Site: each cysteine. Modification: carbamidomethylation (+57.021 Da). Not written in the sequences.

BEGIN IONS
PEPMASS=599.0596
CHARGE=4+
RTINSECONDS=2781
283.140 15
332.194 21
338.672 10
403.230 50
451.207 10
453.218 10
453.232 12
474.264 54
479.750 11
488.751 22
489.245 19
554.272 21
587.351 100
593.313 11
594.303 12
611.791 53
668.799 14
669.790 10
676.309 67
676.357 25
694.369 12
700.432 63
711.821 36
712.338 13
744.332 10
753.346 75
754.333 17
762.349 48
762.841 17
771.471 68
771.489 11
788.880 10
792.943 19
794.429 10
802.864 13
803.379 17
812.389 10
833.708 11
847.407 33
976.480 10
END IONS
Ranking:
1. IHRGETPNAMDEATVAILAAQGK (99%)
Modifications: none | Molecular formula: C101H169N31O34S | Precursor mass error: -3.2 ppm | Share of listed intensity explained: 81% | Protein's organism: Candidatus Lokiarchaeum | Order not shown by the fragments: I1-E5, P7-N8, Q21-K23
Fragment ions:
PNA internal: 283.140
y3: 332.194
y4: 403.230
b12+++: 451.207
b8++: 453.232
y5: 474.264
b9-H2O++: 479.750
b9++: 488.751
b10++: 554.272
y6: 587.351
b5: 593.313
b11++: 611.791
b12++: 676.309
b6-H2O: 676.357
b6: 694.369
y7: 700.432
b13++: 711.821
b14-H2O++: 753.346
b14++: 762.349
y8: 771.471
b15-H2O++: 802.864
b15-NH3++: 803.379
b16++: 847.407
b9: 976.480

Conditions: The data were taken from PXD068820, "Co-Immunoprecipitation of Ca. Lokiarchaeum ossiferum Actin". Sampled organism(s): Candidatus Lokiarchaeum ossiferum. Sample conditions: material: formaldehyde-crosslinked cell lysate; treatment: IgG beads (control); extract: immunoprecipitation, on-bead digest. Peptides were produced with trypsin as the protease. Instrument of acquisition: timsTOF HT.